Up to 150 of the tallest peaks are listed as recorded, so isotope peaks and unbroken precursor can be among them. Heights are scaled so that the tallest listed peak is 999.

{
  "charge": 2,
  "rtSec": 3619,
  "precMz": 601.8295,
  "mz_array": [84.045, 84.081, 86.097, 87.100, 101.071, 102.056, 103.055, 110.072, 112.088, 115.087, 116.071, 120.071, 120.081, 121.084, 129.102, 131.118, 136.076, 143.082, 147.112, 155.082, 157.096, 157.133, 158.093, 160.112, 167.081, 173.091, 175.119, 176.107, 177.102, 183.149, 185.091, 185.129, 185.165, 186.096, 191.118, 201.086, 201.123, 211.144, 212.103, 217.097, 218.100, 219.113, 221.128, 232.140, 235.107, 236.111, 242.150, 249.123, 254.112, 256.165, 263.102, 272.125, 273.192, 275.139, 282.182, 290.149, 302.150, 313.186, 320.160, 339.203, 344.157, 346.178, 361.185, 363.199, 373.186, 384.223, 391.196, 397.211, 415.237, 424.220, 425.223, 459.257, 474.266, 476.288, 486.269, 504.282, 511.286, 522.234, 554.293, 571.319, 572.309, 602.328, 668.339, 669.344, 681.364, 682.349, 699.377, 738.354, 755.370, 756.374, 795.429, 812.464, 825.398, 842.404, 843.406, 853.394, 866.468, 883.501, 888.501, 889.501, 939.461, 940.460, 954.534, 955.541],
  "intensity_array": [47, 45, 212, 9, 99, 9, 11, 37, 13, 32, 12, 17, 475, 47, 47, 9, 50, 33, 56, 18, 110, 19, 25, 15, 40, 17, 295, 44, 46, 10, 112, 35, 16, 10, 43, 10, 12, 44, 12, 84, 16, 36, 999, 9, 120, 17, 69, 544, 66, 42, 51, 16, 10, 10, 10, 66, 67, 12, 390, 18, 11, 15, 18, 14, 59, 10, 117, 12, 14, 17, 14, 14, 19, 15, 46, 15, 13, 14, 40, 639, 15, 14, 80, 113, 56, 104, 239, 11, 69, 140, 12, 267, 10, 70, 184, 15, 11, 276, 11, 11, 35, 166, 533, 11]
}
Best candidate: TFAALQPLADR, almost certain
Modifications: none | Molecular formula: C54H87N15O16 | Calculated monoisotopic mass: 1201.6455 Da | Mass error: -0.9 ppm | Intensity explained: 74% | Bonds covered: 9 of 10 | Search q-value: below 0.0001 | Neutral mass: 1201.644 Da | Order taken from the database: T1-F2
Fragment ions: 84.045 (immonium Q-NH3), 86.097 (immonium L/I), 87.100 (immonium L/I 13C), 101.071 (immonium Q), 112.088 (immonium R-NH3), 115.087 (AA-CO internal), 120.081 (immonium F), 121.084 (immonium F 13C), 143.082 (AA internal), 157.133 (AL-CO internal), 158.093 (y(1)-NH3), 175.119 (y(1)), 183.149 (PL-CO internal), 185.129 (AL internal), 191.118 (FA-CO internal), 211.144 (PL internal), 219.113 (FA internal), 221.128 (a(2)), 242.150 (LQ internal), 249.123 (b(2)), 256.165 (AAL internal), 282.182 (PLA internal), 290.149 (y(2)), 302.150 (b(3)-H2O), 313.186 (ALQ internal), 320.160 (b(3)), 339.203 (LQP internal), 344.157 (y(3)-NH3), 361.185 (y(3)), 363.199 (a(4)), 373.186 (b(4)-H2O), 384.223 (AALQ internal), 391.196 (b(4)), 474.266 (y(4)), 476.288 (a(5)), 486.269 (b(5)-H2O), 504.282 (b(5)), 554.293 (y(5)-NH3), 571.319 (y(5)), 681.364 (y(6)-H2O), 682.349 (y(6)-NH3), 699.377 (y(6)), 795.429 (y(7)-NH3), 812.464 (y(7)), 866.468 (y(8)-NH3), 883.501 (y(8)), 954.534 (y(9)), 955.541 (y(9) 13C)
Probable second peptide in the scan: FDPSSPFGGYK (2+, m/z 601.28): 147.112 (y(1)), 263.102 (b(2)), 424.220 (y(4)), 668.339 (y(6)), 755.370 (y(7)), 842.404 (y(8)), 939.461 (y(9))

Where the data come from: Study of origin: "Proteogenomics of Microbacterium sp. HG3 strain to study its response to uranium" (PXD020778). The biological material was derived from Microbacterium sp. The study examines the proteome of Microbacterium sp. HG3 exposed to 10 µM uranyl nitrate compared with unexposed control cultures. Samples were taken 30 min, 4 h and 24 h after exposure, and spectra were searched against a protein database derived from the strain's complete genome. The digesting enzyme was trypsin. The peptides were measured on Q Exactive HF.